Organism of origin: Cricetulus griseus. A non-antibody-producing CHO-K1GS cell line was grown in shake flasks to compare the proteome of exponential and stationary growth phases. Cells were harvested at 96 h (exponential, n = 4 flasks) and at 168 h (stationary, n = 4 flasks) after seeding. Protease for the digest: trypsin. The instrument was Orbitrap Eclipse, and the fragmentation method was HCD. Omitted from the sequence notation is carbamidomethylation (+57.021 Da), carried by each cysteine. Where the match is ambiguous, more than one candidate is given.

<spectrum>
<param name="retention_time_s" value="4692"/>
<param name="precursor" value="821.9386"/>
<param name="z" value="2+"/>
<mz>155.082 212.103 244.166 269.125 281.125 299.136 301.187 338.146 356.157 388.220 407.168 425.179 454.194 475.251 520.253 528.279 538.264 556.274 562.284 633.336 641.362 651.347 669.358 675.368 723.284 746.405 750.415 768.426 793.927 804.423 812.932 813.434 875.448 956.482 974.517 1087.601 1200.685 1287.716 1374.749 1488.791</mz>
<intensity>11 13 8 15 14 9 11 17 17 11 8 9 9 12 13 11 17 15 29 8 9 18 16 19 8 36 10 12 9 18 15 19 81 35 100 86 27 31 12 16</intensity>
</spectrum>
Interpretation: GPGGSSLLVEALSSSGPK 99%
Chemical formula: C70H119N19O26; Precursor mass error: +3.2 ppm; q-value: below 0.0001; Taxon: Cricetulus griseus
Explained peaks:
* 244.166 = y2
* 301.187 = y3
* 388.220 = y4
* 475.251 = y5
* 562.284 = y6
* 675.368 = y7
* 746.405 = y8
* 875.448 = y9
* 974.517 = y10
* 1087.601 = y11
* 1200.685 = y12
* 1287.716 = y13
* 1374.749 = y14
* 1488.791 = y16
* 155.082 = b2
* 212.103 = b3
* 269.125 = b4
* 356.157 = b5
* 556.274 = b7
* 669.358 = b8
* 768.426 = b9
* 338.146 = b5-H2O
* 425.179 = b6-H2O
* 538.264 = b7-H2O
* 651.347 = b8-H2O
* 750.415 = b9-H2O
* 528.279 = a7
* 641.362 = a8
* 812.932 = precursor-H2O^2+
* 299.136 = int PGGS
* 813.434 = precursor-H2O^2+ isotope